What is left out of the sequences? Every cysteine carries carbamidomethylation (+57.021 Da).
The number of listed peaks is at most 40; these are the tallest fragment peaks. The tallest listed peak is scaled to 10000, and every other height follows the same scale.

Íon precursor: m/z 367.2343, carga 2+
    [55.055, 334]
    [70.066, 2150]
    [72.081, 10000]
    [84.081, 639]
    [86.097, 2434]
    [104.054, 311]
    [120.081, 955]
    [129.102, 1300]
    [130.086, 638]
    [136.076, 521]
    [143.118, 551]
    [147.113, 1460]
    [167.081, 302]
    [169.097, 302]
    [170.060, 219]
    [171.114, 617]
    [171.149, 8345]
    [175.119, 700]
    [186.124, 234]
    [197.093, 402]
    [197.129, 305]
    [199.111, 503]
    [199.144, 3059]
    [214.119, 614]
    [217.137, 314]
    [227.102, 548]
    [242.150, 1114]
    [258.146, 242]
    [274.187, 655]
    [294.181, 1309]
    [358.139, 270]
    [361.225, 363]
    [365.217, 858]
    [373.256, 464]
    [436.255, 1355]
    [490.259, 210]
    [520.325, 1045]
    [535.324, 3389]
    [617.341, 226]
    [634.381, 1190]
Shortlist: {"VVVAAFK": "99%"}
Modifications: none
Monoisotopic mass: 732.4534 Da
Explained intensity: 71%
Source protein: EF-hand domain-containing protein (PSYICH_LOCUS14767, A0A9P0D530)
Location: 128-134
Protein's organism: Psylliodes chrysocephalus
Precursor neutral mass: 732.454 Da
Cleavage: one end was not made by the enzyme
Stretches of unproven order: none
Interpreted peaks:
ion	m/z
immonium V	72.081
immonium K-NH3	84.081
immonium F	120.081
y(1)-H2O	129.102
y(1)-NH3	130.086
VA-CO internal	143.118
y(1)	147.113
VA internal	171.114
a(2)	171.149
b(2)	199.144
VAA internal	242.150
y(2)	294.181
y(3)	365.217
y(4)	436.255
y(5)	535.324

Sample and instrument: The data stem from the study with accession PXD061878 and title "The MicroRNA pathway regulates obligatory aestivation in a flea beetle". The sample was obtained from Psylliodes chrysocephalus. The peptides come from proteins digested with trypsin. MS/MS on Q Exactive, fragmentation by HCD.